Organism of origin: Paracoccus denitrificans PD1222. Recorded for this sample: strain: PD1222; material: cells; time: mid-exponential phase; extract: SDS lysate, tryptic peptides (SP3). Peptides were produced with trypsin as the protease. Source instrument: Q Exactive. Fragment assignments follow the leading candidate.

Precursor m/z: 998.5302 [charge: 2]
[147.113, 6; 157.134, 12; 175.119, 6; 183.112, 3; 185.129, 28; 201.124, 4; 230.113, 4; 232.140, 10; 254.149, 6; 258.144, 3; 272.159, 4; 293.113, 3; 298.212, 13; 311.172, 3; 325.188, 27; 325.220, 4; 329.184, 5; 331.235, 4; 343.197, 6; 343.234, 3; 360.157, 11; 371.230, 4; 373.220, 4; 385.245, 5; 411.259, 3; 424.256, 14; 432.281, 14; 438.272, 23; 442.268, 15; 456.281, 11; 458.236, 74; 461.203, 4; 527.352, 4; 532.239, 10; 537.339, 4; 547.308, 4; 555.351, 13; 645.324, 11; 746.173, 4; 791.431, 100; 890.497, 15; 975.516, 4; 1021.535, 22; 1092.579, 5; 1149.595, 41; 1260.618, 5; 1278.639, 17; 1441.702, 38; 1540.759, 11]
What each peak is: y1 = 147.11 | y3 = 331.24 | y4 = 432.28 | y5 = 547.31 | y7 = 791.43 | y8 = 890.50 | y9 = 1021.54 | y10 = 1092.58 | y11 = 1149.60 | y12 = 1278.64 | y13 = 1441.70 | y14 = 1540.76 | b2 = 185.13 | b3 = 298.21 | b4 = 385.25 | b5 = 456.28 | b6 = 555.35 | b10 = 975.52 | y12-H2O = 1260.62 | b5-H2O = 438.27 | b6-H2O = 537.34 | a2 = 157.13 | a6 = 527.35 | internal-LS-H2O = 183.11 | internal-LS = 201.12 | internal-LSA-H2O = 254.15 | internal-SAV = 258.14 | internal-LSA = 272.16 | internal-YE = 293.11 | internal-PFD = 360.16 | internal-LSAV = 371.23 | internal-PFDT = 461.20 | internal-PFDTA = 532.24 | internal-PFDTAL = 645.32
Peptide call: ALLSAVYEGAMVPFDTALK (confident, 99%)
Chemical formula: C92H146N20O27S
Intensity explained: 72%
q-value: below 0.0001
Precursor neutral mass: 1995.046 Da